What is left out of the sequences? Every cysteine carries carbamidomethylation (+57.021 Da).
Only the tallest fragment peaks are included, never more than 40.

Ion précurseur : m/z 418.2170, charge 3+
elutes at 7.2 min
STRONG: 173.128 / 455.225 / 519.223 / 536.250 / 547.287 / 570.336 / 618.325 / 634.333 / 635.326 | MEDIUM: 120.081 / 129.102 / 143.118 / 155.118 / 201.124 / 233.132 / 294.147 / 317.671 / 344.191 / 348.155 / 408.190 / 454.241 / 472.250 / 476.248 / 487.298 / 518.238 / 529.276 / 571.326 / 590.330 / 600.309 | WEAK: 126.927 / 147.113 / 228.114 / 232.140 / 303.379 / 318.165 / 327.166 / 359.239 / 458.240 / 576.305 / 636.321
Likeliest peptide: KAFEAAVQNM[Oxidation]K
Confidence: firm, 99%
Other possibilities: none
Theoretical neutral mass: 1251.6282 Da | Explained intensity: 50% | Bonds covered: 7 of 10 | Precursor neutral mass: 1251.629 Da
Marked peaks: 618.33: b6, 547.29: b5, 519.22: y4-NH3, 536.25: y4, 129.10: y1-H2O, 408.19: y3, 518.24: y4-H2O, 476.25: b4, 600.31: b6-H2O, 472.25: y4-CH4SO, 120.08: imm(F), 294.15: y2, 348.16: int AFE, 344.19: y3-CH4SO, 590.33: a6, 529.28: b5-H2O, 147.11: y1, 318.17: y5^2+, 458.24: b4-H2O

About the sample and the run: The enzyme used for digestion was trypsin. Acquired with HCD fragmentation.